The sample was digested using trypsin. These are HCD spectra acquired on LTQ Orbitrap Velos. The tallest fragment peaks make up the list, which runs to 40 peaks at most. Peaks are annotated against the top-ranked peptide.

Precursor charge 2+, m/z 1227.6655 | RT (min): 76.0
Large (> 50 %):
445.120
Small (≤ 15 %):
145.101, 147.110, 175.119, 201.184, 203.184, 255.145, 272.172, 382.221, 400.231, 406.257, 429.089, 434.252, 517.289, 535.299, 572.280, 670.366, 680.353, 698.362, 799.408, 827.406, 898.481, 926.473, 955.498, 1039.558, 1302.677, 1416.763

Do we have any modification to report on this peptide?
Yes. To be listed: an iTRAQ 8-plex tag on the N-terminus.

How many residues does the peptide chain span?
It has 19 residues.

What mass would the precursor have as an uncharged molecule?
The m/z less the proton mass (1.00728), all multiplied by 2, is 2453.316 Da.

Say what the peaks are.
- 175.119: y1
- 255.145: y2-17
- 272.172: y2
- 382.221: y3-18
- 400.231: y3
- 406.257: a1
- 434.252: b1
- 517.289: b2-18
- 535.299: b2
- 572.280: y5
- 670.366: a3
- 680.353: b3-18
- 698.362: b3
- 799.408: a4
- 827.406: b4
- 898.481: a5
- 926.473: b5
- 955.498: y9
- 1039.558: b6
- 1302.677: y12

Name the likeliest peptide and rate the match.
(+304.21)-ETYEVLLSFIQAALGDQPR
Chance of being right: 0.99
Other possibilities: none found